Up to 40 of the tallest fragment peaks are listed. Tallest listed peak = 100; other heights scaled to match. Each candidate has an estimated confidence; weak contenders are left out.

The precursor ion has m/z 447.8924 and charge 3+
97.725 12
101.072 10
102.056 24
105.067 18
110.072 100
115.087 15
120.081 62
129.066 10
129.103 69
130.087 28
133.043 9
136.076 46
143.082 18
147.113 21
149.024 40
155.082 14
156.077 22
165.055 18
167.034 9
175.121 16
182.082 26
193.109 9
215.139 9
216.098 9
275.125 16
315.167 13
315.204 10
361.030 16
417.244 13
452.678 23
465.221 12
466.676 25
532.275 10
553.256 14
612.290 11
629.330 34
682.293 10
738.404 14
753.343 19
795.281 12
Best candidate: AGHAQFTPDGNVK [high, 99%]
PTMs: none | Formula: C58H88N18O19 | Monoisotopic mass: 1340.6473 Da | Error: +6.0 ppm | Explained intensity: 46% | Cleavages seen: 7 of 12 | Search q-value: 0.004 | Organism: Nematostella vectensis | Observed mass: 1340.655 Da | Order not shown by the fragments: A1-G2, H3-Q5, G10-V12
Explained peaks:
101.072	a(2)
110.072	immonium H
120.081	immonium F
129.066	b(2)
129.103	y(1)-H2O
130.087	y(1)-NH3
147.113	y(1)
315.167	y(6)²⁺
417.244	y(4)
465.221	b(5)
532.275	y(5)
612.290	b(6)
629.330	y(6)

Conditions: The sample was prepared from Nematostella vectensis. Sample details: material: whole polyps (3 females pooled); strain: North Carolina population; treatment: control (20 °C, normal conditions). The digestion used trypsin. Recorded with HCD fragmentation (instrument: Q Exactive).